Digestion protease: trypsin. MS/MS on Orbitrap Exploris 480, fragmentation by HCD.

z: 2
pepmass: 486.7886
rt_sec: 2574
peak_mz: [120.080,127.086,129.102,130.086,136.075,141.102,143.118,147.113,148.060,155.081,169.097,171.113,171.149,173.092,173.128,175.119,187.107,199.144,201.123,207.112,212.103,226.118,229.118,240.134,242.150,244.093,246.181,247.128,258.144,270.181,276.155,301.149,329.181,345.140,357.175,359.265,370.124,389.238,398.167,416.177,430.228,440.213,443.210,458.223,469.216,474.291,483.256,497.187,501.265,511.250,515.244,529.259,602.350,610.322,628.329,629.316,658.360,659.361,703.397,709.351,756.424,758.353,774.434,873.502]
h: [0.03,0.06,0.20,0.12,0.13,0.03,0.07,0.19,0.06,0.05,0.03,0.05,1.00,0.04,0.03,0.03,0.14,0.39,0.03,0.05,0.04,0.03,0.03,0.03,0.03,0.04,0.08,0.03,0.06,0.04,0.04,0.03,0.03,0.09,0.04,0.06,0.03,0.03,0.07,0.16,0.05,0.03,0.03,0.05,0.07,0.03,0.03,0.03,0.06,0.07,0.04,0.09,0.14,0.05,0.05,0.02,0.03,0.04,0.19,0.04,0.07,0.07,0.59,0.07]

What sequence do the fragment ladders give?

The neutral mass calculated from the precursor m/z 486.7886 and charge 2+ is 971.563 Da.

y ladder as read from the C-terminus, with water plus a proton (19.018) as the base:
y1 147.113: +128.095 = K
y2 246.181: +99.068 = V
y3 359.265: +113.084 = L/I
y4 474.291: +115.026 = D
y? 602.350: +128.059 = a gap that may be Q, or A + G (this step gives no order)
y? 703.397: +101.047 = T
y? 774.434: +71.037 = A
y? 873.502: +99.068 = V
Gap from the last y ion to MH+: 99.07 = V

Take a proton (1.007) as the start and read the b series from the N-terminus:
b2 199.144: +198.137 = a gap consistent with V + V
b3 270.181: +71.037 = A

Combined: VVAT<128.059>DLVK. These steps give only the mass of each gap. L is written for L/I.

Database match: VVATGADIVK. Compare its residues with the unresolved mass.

Gap 128.059 -> GA (128.059)
Total: 971.565 Da calculated, 971.563 Da from the precursor.

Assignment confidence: 0.99
Interpreted peaks:
| m/z | ion |
|---|---|
| 147.113 | y1 |
| 246.181 | y2 |
| 359.265 | y3 |
| 474.291 | y4 |
| 602.350 | y6 |
| 703.397 | y7 |
| 774.434 | y8 |
| 873.502 | y9 |
| 199.144 | b2 |
| 270.181 | b3 |
| 129.102 | y1-H2O |
| 130.086 | y1-NH3 |
| 756.424 | y8-H2O |
| 171.149 | a2 |
| 143.118 | int. VA-CO |
| 155.081 | int. AT-H2O |
| 171.113 | int. VA |
| 173.092 | int. AT |
| 201.123 | int. DI-CO |
| 229.118 | int. DI |
| 244.093 | int. GAD |
| 301.149 | int. ATGA |
| 329.181 | int. VATG |
| 345.140 | int. TGAD |
| 357.175 | int. GADI |